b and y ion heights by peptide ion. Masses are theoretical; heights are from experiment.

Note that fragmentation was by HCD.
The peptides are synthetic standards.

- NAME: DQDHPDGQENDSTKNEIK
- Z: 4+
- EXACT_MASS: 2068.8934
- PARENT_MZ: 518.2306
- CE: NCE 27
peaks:
147.113 129 "y1"
244.093 209 "b2"
260.197 241 "y2"
410.232 161 "y7²⁺"
435.881 44 "y11³⁺"
454.888 85 "y12³⁺"
467.746 63 "y8²⁺"
496.179 93 "b4"
524.767 303 "y9²⁺"
525.581 507 "y14³⁺"
571.268 122 "y15³⁺"
589.288 681 "y10²⁺"
609.610 1000 "y16³⁺"
631.377 35 "y5"
653.318 40 "y11²⁺"
681.828 235 "y12²⁺"
739.342 41 "y13²⁺"
765.280 42 "b7"
784.316 50 "b14²⁺"
787.868 464 "y14²⁺"
819.457 54 "y7"
905.859 36 "b16²⁺"
END

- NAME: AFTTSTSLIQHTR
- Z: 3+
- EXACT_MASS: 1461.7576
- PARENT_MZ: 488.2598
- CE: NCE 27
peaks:
175.119 15 "y1"
207.116 19 "y3²⁺"
219.113 279 "b2"
271.146 11 "y4²⁺"
276.167 67 "y2"
320.160 63 "b3"
327.688 43 "y5²⁺"
384.230 20 "y6²⁺"
413.226 142 "y3"
427.746 62 "y7²⁺"
478.270 108 "y8²⁺"
521.786 392 "y9²⁺"
541.284 287 "y4"
572.309 355 "y10²⁺"
622.833 1000 "y11²⁺"
654.368 190 "y5"
696.367 47 "y12²⁺"
767.452 70 "y6"
854.484 105 "y7"
955.532 57 "y8"
1042.564 103 "y9"
1143.612 9 "y10"
END

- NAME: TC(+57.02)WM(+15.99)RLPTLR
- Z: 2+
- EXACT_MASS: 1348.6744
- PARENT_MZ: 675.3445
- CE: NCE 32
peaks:
175.119 1000 "y1"
262.086 541 "b2"
288.203 105 "y2"
378.248 87 "y6²⁺"
448.165 97 "b3"
486.303 358 "y4"
599.388 226 "y5"
751.301 117 "b5"
864.385 136 "b6"
1175.570 157 "b9"
END

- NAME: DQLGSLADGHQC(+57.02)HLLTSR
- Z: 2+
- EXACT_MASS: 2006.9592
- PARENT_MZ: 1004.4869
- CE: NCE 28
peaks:
244.093 675 "b2"
262.151 171 "y2"
363.199 421 "y3"
476.283 609 "y4"
589.367 168 "y5"
604.801 165 "y10²⁺"
697.833 162 "y12²⁺"
726.426 187 "y6"
754.375 261 "y13²⁺"
797.891 178 "y14²⁺"
800.378 434 "b8"
826.402 649 "y15²⁺"
882.944 969 "y16²⁺"
886.456 439 "y7"
946.973 908 "y17²⁺"
994.459 135 "b10"
1014.515 569 "y8"
1122.517 109 "b11"
1151.574 120 "y9"
1208.595 1000 "y10"
1323.622 431 "y11"
1394.659 346 "y12"
1532.691 112 "b14"
END